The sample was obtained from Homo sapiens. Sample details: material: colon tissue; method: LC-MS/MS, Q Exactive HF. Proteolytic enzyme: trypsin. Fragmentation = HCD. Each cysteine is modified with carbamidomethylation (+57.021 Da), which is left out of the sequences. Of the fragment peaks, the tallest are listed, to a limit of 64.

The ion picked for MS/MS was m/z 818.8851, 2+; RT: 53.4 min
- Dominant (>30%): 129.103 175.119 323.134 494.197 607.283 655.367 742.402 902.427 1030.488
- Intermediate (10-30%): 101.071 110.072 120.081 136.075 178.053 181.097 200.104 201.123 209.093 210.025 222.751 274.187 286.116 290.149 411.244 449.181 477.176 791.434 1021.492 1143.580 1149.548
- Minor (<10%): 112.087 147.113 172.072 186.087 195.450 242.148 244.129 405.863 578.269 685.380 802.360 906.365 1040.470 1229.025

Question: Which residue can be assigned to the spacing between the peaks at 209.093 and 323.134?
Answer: The interval measures 114.041 and matches asparagine (N), residue mass 114.043.

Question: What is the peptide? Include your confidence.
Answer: (pyro)-QPNGNLQCSPFHVR
Confidence: confident, 99%

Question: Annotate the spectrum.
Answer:
- y1, 175.119
- y2, 274.187
- y3, 411.244
- y5, 655.367
- y6, 742.402
- y7, 902.427
- y8, 1030.488
- y9, 1143.580
- b2, 209.093
- b3, 323.134
- b5, 494.197
- b6, 607.283
- b5-NH3, 477.176
- a2, 181.097
- int NG, 172.072
- int LQ, 242.148
- int NGN, 286.116
- Imm-Q, 101.071
- Imm-H, 110.072
- Imm-R-NH3, 112.087
- Imm-F, 120.081